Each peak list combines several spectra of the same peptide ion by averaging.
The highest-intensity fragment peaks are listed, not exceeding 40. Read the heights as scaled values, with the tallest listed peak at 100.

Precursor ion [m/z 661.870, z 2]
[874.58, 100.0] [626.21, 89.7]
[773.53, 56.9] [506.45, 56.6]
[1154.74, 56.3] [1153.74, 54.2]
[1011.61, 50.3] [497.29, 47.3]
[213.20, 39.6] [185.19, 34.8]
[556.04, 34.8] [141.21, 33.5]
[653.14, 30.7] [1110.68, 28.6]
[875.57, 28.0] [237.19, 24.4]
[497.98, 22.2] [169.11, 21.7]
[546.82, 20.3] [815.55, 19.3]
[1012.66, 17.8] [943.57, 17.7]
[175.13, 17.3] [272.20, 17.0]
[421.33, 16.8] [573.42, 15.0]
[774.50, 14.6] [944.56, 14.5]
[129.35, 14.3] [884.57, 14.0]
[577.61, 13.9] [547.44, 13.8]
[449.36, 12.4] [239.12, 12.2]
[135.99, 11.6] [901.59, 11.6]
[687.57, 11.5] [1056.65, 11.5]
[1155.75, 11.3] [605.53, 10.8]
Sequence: IVVHTLSHNFR (confidence 0.99)
Calculated monoisotopic mass: 1321.7255 Da | Matched intensity: 52% | Bonds covered: 7 of 10
Annotation:
[874.58, 100.0](y7) [626.21, 89.7](unassigned)
[773.53, 56.9](y6) [506.45, 56.6](y8++)
[1154.74, 56.3](unassigned) [1153.74, 54.2](unassigned)
[1011.61, 50.3](y8) [497.29, 47.3](unassigned)
[213.20, 39.6](b2) [185.19, 34.8](a2)
[556.04, 34.8](y9++) [141.21, 33.5](unassigned)
[653.14, 30.7](parent-H2O++) [1110.68, 28.6](y9)
[875.57, 28.0](y7 M+1) [237.19, 24.4](unassigned)
[497.98, 22.2](unassigned) [169.11, 21.7](unassigned)
[546.82, 20.3](y9-H2O++) [815.55, 19.3](unassigned)
[1012.66, 17.8](y8 M+1) [943.57, 17.7](unassigned)
[175.13, 17.3](y1) [272.20, 17.0](unassigned)
[421.33, 16.8](a4) [573.42, 15.0](y4)
[774.50, 14.6](y6 M+1) [944.56, 14.5](unassigned)
[129.35, 14.3](unassigned) [884.57, 14.0](unassigned)
[577.61, 13.9](unassigned) [547.44, 13.8](unassigned)
[449.36, 12.4](b4) [239.12, 12.2](unassigned)
[135.99, 11.6](unassigned) [901.59, 11.6](unassigned)
[687.57, 11.5](unassigned) [1056.65, 11.5](unassigned)
[1155.75, 11.3](unassigned) [605.53, 10.8](y10++)

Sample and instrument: The sample comes from Zea mays. Precursors were fragmented using HCD. Fragment masses are of low resolution, good to about 0.5 m/z.